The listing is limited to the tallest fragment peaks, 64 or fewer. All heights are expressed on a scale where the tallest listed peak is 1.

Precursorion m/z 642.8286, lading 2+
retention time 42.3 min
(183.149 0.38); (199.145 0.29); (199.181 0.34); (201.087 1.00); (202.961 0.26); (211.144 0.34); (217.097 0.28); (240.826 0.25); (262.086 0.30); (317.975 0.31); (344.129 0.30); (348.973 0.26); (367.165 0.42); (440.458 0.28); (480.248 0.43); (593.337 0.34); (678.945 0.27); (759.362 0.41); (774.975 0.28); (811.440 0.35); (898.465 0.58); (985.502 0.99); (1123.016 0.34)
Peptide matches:
1) AEVSSFALLGM[Dioxidation]K [85%]
Mods: dioxidation on M11
Molecular formula: C56H93N13O19S
Mass error: -0.4 ppm
Explained intensity: 46%
Backbone bonds with an ion: 7 of 11
Source protein: Uncharacterized protein (CT1184, Q8KD70)
Organism: Chlorobaculum tepidum
Annotation: 201.09 = b2, 985.50 = y9, 898.47 = y8, 480.25 = y4, 367.17 = y3, 811.44 = y7, 593.34 = y5

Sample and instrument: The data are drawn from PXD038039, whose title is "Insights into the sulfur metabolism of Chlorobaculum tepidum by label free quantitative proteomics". Species of origin: Chlorobaculum tepidum TLS. Experimental condition: material: extracellular sulfur globules; time: 20 hours post incubation. Digestion protease: trypsin. Fragment ions were generated by HCD.